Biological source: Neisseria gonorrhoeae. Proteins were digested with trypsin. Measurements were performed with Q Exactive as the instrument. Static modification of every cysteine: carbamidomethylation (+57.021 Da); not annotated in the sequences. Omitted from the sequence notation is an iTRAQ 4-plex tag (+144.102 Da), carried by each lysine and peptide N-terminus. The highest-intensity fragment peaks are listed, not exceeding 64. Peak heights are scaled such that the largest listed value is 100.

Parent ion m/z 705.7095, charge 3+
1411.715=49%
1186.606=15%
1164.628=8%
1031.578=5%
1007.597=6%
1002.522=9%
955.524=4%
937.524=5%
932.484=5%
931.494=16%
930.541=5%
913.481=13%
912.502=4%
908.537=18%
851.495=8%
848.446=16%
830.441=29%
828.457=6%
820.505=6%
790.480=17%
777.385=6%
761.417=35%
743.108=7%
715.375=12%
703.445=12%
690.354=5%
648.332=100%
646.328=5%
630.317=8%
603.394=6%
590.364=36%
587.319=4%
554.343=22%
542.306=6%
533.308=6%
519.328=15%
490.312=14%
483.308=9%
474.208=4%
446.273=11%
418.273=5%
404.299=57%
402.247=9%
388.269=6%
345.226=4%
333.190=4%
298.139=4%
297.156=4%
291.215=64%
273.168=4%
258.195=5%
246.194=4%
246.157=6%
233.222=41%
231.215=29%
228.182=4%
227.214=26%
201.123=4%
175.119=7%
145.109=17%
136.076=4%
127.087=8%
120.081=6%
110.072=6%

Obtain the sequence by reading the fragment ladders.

At charge 3+, a precursor m/z of 705.7095 gives a neutral mass of 2114.107 Da.

y series, read from the C-terminus, starting from water plus a proton (19.018):
y1 291.215: +272.197 = K(+144.10)
y2 404.299: +113.084 = L/I
y3 519.328: +115.029 = D
y4 590.364: +71.036 = A
y5 703.445: +113.081 = L/I
y6 790.480: +87.035 = S
y7 937.524: +147.044 = M(+15.99)
From the last y ion up to MH+: 1177.59 = a stretch of undetermined residues

The b ions, taken from the N-terminus, build up from a proton (1.007):
b1 246.157: +245.150 = T with the terminal +144.10
b2 333.190: +87.033 = S
b3 446.273: +113.083 = L/I
b4 533.308: +87.035 = S
b5 648.332: +115.024 = D
b6 761.417: +113.085 = L/I
b7 848.446: +87.029 = S

Joining the ladders at b 848.446 and y 937.524: 330.15 = a stretch of undetermined residues

Partial sequence: TSLSDLS<gap 330.15>M(+15.99)SLADLK. Read L as L or I.

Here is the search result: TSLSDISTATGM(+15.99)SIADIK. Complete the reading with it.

The gap of 330.15 is TATG, calculated 330.154.
Whole peptide: calculated 2114.102 Da, measured 2114.107.

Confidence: 0.99
Assigned peaks: 145.109 is cleaved tag, 201.123 is internal SL, 246.157 is b1, 291.215 is y1, 333.190 is b2, 404.299 is y2, 446.273 is b3, 519.328 is y3, 533.308 is b4, 590.364 is y4, 630.317 is b5-H2O, 648.332 is b5, 703.445 is y5, 761.417 is b6, 790.480 is y6, 830.441 is b7-H2O, 848.446 is b7, 930.541 is y8-CH4SO, 931.494 is b8-H2O, 937.524 is y7, 1002.522 is b9-H2O